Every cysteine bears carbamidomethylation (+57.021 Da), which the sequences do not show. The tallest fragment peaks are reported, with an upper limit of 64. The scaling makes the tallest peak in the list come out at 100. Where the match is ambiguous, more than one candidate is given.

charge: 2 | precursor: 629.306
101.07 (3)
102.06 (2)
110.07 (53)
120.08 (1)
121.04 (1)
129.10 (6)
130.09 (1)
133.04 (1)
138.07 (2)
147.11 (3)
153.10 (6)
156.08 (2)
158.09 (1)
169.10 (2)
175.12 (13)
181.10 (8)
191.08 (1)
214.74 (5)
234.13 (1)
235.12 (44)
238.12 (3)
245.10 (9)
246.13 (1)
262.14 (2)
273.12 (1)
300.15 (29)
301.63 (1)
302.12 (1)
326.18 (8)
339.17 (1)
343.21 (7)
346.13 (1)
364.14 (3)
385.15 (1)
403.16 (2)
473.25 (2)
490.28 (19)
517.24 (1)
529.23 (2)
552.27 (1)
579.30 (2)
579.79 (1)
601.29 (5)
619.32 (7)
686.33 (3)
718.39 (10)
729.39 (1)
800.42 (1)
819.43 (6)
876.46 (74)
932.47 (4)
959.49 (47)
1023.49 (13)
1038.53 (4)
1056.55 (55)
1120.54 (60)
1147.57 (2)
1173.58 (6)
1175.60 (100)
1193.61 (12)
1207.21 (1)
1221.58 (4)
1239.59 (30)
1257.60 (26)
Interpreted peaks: 1120.54 is y10, 110.07 is imm. H, 235.12 is b2, 175.12 is y1, 1023.49 is y9, 326.18 is y3-NH3, 343.21 is y3, 102.06 is imm. E, 158.09 is y1-NH3
Top candidate: HPMGTVEYPAR
Chance of being right: 90%
Molecular formula: C55H84N16O16S
Calculated monoisotopic mass: 1256.5972 Da
Cleavages seen: 4 of 10
Measured neutral mass: 1256.597 Da
Order not shown by the fragments: M3-Y8, P9-A10

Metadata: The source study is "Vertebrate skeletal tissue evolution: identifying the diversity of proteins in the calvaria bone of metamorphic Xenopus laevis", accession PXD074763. Sample from Xenopus laevis. Conditions of this sample: material: calvaria bone (frontoparietal); time: stage NF60 (metamorphic tadpole). Protein digestion was performed with trypsin. The spectra were recorded on Q Exactive HF-X. Fragment m/z values are singly charged equivalents where a charge could be assigned, and as recorded otherwise.